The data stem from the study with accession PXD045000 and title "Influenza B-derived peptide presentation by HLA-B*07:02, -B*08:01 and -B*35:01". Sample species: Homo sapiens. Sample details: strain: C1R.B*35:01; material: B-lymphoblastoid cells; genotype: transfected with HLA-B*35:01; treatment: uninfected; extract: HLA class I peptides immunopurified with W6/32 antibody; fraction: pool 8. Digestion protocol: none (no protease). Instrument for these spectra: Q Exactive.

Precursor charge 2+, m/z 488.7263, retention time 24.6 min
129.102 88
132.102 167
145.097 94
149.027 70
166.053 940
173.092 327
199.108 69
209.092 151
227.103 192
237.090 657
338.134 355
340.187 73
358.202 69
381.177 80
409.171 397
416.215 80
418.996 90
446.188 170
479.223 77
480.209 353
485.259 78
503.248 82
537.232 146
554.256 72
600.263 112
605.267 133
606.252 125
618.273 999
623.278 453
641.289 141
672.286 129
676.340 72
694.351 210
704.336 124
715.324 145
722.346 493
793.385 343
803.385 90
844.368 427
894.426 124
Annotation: y(1)+ 166.053; internal-PE-CO 199.108; b(2)-NH3+ 209.092; internal-PE 227.103; y(2)+ 237.090; b(3)-NH3+ 338.134; b(4)-NH3+ 409.171; b(5)-H2O+ 479.223; y(5)+ 480.209; b(6)-NH3+ 537.232; b(6)+ 554.256; b(7)-H2O+ 623.278; b(7)+ 641.289; b(8)-H2O+ 722.346; b(9)-H2O+ 793.385
Possible identities: {"QPEAAGSVAM[Oxidation]": "99%"}
Modifications: oxidation on M10
Calculated monoisotopic mass: 975.4331 Da
Precursor error: +5.0 ppm
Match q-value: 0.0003
Order not fixed by the main ion series: Q1-A5
Probable second peptide in the scan: TAKDSDPEL/2 at m/z 488.24, with y(1)+ 132.102; b(2)+ 173.092; b(4)+ 416.215; b(5)+ 503.248; b(6)+ 618.273; b(7)+ 715.324; b(8)+ 844.368